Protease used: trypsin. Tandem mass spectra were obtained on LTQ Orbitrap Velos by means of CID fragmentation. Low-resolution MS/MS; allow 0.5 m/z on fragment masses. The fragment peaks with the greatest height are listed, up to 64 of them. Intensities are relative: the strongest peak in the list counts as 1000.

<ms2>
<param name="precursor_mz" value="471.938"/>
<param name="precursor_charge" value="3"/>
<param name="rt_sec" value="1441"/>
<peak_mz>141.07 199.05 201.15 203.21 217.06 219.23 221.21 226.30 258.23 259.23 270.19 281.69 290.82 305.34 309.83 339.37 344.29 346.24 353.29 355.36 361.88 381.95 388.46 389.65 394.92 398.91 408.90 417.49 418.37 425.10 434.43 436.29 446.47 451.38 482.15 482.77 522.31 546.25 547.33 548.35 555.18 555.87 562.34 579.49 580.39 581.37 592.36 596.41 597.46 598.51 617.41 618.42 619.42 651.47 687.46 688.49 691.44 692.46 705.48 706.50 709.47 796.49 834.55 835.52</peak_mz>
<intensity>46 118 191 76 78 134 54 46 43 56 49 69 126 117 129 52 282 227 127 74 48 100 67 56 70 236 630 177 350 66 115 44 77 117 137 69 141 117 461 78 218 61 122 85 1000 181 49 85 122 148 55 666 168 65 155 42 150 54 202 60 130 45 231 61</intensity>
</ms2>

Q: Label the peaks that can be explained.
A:
451.38  y1 +K(itraq8)
226.30  y1++
580.39  y2 +E
290.82  y2++
709.47  y3 +E
355.36  y3++
796.49  y4 +S
398.91  y4++
434.43  y5++ +A
418.37  b1 +(itraq8)-L
547.33  b2 +E
618.42  b3 +A
705.48  b4 +S
353.29  b4++
834.55  b5 +E
691.44  y3-H2O
687.46  b4-H2O
344.29  b4-H2O++
408.90  b5-H2O++
548.35  b2 13C
581.37  y2 13C
619.42  b3 13C
688.49  b4-H2O 13C
706.50  b4 13C
835.52  b5 13C

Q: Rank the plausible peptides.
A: (itraq8)-LEASEEK(itraq8), 99%

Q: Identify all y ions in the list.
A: y1, y2, y3, y4 and y5.